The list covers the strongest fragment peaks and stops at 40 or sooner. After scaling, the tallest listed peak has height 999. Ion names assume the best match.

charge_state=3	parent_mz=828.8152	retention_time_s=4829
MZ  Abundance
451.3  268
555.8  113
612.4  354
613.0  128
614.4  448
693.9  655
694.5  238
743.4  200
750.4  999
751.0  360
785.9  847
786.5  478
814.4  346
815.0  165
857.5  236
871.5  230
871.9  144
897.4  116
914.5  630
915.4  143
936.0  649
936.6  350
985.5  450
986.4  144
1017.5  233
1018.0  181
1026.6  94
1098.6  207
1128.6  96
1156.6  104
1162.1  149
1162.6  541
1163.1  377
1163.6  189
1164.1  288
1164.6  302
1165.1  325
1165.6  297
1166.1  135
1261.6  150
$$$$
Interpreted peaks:
451.3: y1 +K(tmtpro)
614.4: y2 +Y
743.4: y3 +E
857.5: y4 +N
914.5: y5 +G
985.5: y6 +A
1098.6: y7 +L
1261.6: y8 +Y
1026.6: y12++
555.8: b4++
612.4: b5++ +L
693.9: b6++ +Y
750.4: b7++ +L
785.9: b8++ +A
814.4: b9++ +G
871.5: b10++ +N
936.0: b11++ +E
1017.5: b12++ +Y
897.4: y5-NH3
915.4: y5 iso1
986.4: y6 iso1
First choice: (tmtpro)-EK(tmtpro)PFLYLAGNEYK(tmtpro)
Chance of being right: 0.99
Molecular formula: C99[13C]21H185N19[15N]6O30
Intensity explained: 61%
Backbone bonds with an ion: 10 of 12
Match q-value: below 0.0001
Protein: Putative secreted protein (KY5_0172, A0A291Q0G6)
Position in protein: 247-259
Precursor neutral mass: 2483.424 Da
Residues the ladder does not order: K2-F4

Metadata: The biological source of the sample is Streptomyces formicae. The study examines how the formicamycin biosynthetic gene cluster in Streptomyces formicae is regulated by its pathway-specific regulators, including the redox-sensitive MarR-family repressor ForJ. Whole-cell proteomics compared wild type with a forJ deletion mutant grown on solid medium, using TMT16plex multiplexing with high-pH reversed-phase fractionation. Conditions of this sample: material: whole-cell biomass; medium: SFM agar; time: 5 days growth. Peptides were produced with trypsin as the protease. Instrument: Orbitrap Eclipse; fragmentation: CID. Fragment masses are of low resolution, good to about 0.5 m/z.